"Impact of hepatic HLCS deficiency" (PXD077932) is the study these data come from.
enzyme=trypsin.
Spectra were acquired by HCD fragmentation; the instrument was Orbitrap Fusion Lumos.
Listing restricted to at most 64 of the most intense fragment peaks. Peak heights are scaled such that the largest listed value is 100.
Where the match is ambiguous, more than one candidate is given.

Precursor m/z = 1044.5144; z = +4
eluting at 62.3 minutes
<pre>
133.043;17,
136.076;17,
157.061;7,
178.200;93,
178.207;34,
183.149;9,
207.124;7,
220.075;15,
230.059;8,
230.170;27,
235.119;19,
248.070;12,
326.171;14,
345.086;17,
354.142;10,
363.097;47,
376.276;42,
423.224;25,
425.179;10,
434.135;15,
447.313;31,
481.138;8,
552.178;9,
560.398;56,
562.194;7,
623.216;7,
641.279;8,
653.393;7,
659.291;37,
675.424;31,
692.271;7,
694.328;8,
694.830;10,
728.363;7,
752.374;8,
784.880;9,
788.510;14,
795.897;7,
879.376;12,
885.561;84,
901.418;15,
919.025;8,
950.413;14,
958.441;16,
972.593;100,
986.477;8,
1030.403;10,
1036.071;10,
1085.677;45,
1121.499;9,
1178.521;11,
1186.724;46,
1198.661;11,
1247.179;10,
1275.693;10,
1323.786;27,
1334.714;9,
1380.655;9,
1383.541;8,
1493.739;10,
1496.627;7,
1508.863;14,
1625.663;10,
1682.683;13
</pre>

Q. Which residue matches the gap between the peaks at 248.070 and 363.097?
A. The residue matching the gap of 115.027 is aspartate (D), residue mass 115.027.

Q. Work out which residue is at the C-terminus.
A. Lysine, i.e. K.

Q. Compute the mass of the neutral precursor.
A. 4174.028 Da, found by subtracting 1.00728 from the m/z and multiplying the difference by 4.

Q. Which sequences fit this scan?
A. C(cam)SDAAGYPHATHDLEGPPLDAYSIQGQHTISPLDLAK(tmt) [secure]

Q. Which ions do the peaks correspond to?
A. 133.043: a1 | 136.076: imm(Y) | 207.124: int PH-CO | 220.075: a2 | 230.059: b2-H2O | 230.170: cleaved tag | 235.119: int PH | 248.070: b2 | 326.171: int PLD | 345.086: b3-H2O | 354.142: int THD | 363.097: b3 | 376.276: y1 | 423.224: int PPLD | 425.179: int ATHD | 434.135: b4 | 447.313: y2 | 560.398: y3 | 562.194: b6 | 653.393: y10-H2O++ | 659.291: int PHATHD | 675.424: y4 | 692.271: b13++ | 788.510: y5 | 885.561: y6 | 919.025: y15++ | 972.593: y7 | 1030.403: b10 | 1036.071: y17++ | 1085.677: y8 | 1186.724: y9 | 1198.661: y20++ | 1247.179: y21++ | 1275.693: y22++ | 1323.786: y10 | 1383.541: b13 | 1496.627: b14 | 1508.863: y12 | 1625.663: b15 | 1682.683: b16

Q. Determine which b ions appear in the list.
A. b2, b3, b4, b6, b10, b13, b14, b15 and b16.

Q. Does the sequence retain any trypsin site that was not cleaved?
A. None were missed.

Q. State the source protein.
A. Poly(rC)-binding protein 1 (Pcbp1, P60335), residues 201 to 237.

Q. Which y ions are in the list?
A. y1, y2, y3, y4, y5, y6, y7, y8, y9, y10, y12, y15, y17, y20, y21 and y22.